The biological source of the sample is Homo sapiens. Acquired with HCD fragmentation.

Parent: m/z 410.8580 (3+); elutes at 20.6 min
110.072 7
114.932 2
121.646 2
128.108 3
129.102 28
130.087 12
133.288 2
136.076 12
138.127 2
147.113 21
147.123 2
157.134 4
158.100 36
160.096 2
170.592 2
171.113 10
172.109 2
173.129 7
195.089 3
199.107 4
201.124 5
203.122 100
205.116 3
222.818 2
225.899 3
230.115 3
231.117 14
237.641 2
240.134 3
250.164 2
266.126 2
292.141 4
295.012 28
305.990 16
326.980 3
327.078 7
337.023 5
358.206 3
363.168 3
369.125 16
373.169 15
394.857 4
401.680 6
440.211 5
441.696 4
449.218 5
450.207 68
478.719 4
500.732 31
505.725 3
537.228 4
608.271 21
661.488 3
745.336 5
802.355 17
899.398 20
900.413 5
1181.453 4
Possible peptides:
  MVTPGHAC[Carbamidomethyl]TQ[Deamidated]K: 99%
Modifications: carbamidomethylation on C8 and deamidation on Q10 | Molecular formula: C50H83N15O17S2 | Precursor mass error: -0.9 ppm | Explained intensity: 67% | From protein: Fructose-bisphosphate aldolase A (ALDOA, P04075) | Protein positions: 233-243 | Taxon: Homo sapiens | Order not shown by the fragments: M1-V2, C8-Q10
Peaks accounted for: 110.072 (imm. H); 129.102 (y1-H2O); 130.087 (y1-NH3); 147.113 (y1); 171.113 (int TP-CO); 173.129 (int VT-CO); 195.089 (int GH); 199.107 (int TP); 201.124 (int VT); 203.122 (a2); 231.117 (b2); 266.126 (int GHA); 292.141 (int PGH); 373.169 (y6 2+); 401.680 (y7 2+); 441.696 (y8-NH3 2+); 450.207 (y8 2+); 500.732 (y9 2+); 537.228 (y4); 608.271 (y5); 745.336 (y6); 802.355 (y7); 899.398 (y8)